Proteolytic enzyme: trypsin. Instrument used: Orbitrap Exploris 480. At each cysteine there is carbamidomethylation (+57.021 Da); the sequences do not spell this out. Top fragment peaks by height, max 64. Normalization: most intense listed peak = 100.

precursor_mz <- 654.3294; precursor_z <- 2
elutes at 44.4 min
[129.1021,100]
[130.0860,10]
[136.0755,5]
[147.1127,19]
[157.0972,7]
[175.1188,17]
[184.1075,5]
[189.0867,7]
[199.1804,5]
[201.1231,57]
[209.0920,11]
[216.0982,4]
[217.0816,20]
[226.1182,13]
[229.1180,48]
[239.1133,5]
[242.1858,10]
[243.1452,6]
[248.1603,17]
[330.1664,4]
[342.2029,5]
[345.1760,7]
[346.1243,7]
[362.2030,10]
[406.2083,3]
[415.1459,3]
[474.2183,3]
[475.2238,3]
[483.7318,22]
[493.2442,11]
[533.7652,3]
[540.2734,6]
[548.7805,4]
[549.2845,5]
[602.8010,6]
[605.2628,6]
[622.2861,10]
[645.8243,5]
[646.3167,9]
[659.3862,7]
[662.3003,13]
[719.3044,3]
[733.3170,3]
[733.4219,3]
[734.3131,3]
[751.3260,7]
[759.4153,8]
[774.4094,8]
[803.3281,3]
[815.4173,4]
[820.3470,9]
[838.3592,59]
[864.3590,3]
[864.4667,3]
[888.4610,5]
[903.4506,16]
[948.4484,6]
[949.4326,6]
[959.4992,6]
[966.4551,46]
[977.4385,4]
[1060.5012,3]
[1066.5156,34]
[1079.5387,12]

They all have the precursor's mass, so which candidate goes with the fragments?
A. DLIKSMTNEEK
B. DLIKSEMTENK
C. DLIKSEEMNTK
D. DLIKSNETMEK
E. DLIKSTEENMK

Option C. Count of matched b and y ions: 10 for A, 10 for B, 15 for C, 9 for D and 9 for E.

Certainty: 99%
Fragment assignments: 129.1021 [y1-H2O], 130.0860 [y1-NH3], 147.1127 [y1], 189.0867 [internal SE-CO], 201.1231 [a2], 216.0982 [internal NT], 217.0816 [internal SE], 229.1180 [b2], 242.1858 [internal IK], 248.1603 [y2], 342.2029 [b3], 345.1760 [y3-NH3], 346.1243 [internal SEE], 362.2030 [y3], 474.2183 [internal KSEE], 483.7318 [y8^2+], 493.2442 [y4], 540.2734 [y9^2+], 605.2628 [y5-NH3], 622.2861 [y5], 733.3170 [y6-H2O], 751.3260 [y6], 815.4173 [b7], 820.3470 [y7-H2O], 838.3592 [y7], 948.4484 [y8-H2O], 949.4326 [y8-NH3], 966.4551 [y8], 1060.5012 [b9], 1079.5387 [y9]